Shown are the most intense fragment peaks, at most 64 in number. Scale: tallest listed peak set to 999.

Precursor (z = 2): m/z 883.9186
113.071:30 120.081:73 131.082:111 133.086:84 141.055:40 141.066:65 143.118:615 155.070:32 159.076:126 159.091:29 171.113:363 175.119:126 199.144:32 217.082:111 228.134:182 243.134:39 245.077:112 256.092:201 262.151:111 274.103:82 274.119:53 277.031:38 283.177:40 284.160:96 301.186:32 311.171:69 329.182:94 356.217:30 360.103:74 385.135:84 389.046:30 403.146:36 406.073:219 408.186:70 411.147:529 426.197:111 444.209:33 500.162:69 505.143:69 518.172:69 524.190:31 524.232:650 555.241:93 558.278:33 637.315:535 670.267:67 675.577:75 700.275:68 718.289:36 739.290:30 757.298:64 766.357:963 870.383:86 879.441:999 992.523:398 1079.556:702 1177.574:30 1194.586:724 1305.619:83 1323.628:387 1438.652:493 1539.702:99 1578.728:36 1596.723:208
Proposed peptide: GLGTDEDSLIEIIC[Methylthio]SR (prob. 99%)
Mods: methylthio (MMTS) blocking on C14; Calculated mass: 1765.8226 Da; Cleavages seen: 14 of 15; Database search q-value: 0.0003; Order taken from the database: G1-L2
Marked peaks: 131.082 int GT-28, 141.066 int GT-18, 143.118 a2, 159.076 int GT, 171.113 b2, 175.119 y1, 217.082 int TD, 228.134 b3, 243.134 int IE, 245.077 int DE, 256.092 int GTD-18, 262.151 y2, 274.103 int GTD, 301.186 a4, 311.171 b4-18, 329.182 b4, 356.217 int LIE, 360.103 int DED, 403.146 int GTDE, 411.147 y3, 426.197 b5-18, 444.209 b5, 524.232 y4, 555.241 b6-18, 637.315 y5, 670.267 b7-18, 757.298 b8-18, 766.357 y6, 870.383 b9-18, 879.441 y7, 992.523 y8, 1079.556 y9, 1194.586 y10, 1305.619 y11-18, 1323.628 y11, 1438.652 y12, 1539.702 y13, 1596.723 y14

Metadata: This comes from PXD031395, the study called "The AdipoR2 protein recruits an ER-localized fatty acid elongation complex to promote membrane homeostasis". Species listed for the study: Caenorhabditis elegans and Homo sapiens. Sample conditions: strain: HEK293; material: cells; genotype: HA::AdipoR2 stable expression; extract: anti-HA immunoprecipitate; method: Q Exactive HF, HCD. The peptides come from proteins digested with trypsin. The spectra were recorded with HCD fragmentation.